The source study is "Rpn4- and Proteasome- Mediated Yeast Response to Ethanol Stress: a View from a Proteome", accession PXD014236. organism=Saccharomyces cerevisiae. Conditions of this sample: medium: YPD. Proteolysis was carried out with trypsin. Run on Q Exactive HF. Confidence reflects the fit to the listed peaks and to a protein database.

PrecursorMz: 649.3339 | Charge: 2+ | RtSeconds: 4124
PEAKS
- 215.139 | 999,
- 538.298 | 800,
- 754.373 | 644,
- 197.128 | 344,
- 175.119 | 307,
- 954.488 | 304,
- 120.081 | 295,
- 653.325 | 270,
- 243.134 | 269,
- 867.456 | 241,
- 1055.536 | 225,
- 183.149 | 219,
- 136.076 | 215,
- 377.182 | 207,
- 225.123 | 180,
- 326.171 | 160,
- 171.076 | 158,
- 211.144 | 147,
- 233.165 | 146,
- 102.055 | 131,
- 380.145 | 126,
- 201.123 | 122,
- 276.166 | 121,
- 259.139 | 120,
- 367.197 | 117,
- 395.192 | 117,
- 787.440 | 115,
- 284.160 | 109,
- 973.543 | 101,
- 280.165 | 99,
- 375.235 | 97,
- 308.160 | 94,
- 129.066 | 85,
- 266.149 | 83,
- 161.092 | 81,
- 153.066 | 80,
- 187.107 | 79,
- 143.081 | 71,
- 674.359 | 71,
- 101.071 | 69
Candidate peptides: {"ELTSLTDYVTR": "99%"}
Modifications: none | Elemental formula: C56H92N14O21 | Precursor mass error: -2.2 ppm | Bond coverage: 9 of 10 | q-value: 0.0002 | Observed mass: 1296.653 Da
Fragment matches:
215.14: a2
538.30: y4
754.37: y6
175.12: y1
954.49: y8
653.33: y5
243.13: b2
867.46: y7
1055.54: y9
136.08: immonium Y
225.12: b2-18
326.17: b3-18
102.06: a1
380.15: internal TDY
201.12: internal SL
276.17: y2
259.14: y2-17
375.24: y3